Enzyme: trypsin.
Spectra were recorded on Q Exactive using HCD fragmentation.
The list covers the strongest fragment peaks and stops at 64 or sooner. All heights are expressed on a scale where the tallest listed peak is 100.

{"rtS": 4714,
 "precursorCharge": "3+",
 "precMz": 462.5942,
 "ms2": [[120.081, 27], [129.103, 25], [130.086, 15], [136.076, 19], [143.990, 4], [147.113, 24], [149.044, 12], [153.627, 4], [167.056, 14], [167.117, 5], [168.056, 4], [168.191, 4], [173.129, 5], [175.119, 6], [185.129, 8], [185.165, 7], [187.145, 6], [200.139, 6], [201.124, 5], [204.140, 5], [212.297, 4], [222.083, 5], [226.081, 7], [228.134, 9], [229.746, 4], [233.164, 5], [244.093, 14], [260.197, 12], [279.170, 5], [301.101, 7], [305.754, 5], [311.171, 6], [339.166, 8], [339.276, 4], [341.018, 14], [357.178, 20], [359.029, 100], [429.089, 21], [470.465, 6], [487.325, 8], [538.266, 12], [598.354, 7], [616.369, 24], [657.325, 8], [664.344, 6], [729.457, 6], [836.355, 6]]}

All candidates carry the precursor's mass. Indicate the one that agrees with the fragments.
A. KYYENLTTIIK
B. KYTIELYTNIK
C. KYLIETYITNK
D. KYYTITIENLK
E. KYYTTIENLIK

KYYTTIENLIK (E). Looking at matched b and y ions, we get 3 for A, 2 for B, 1 for C, 3 for D and 7 for E.

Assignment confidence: 0.99
Fragment ions:
129.103  y1-H2O
130.086  y1-NH3
136.076  immonium Y
147.113  y1
187.145  y3^2+
260.197  y2
339.166  internal IEN-H2O
357.178  internal IEN
487.325  y4
538.266  b4-H2O
598.354  y5-H2O
616.369  y5
657.325  b5
729.457  y6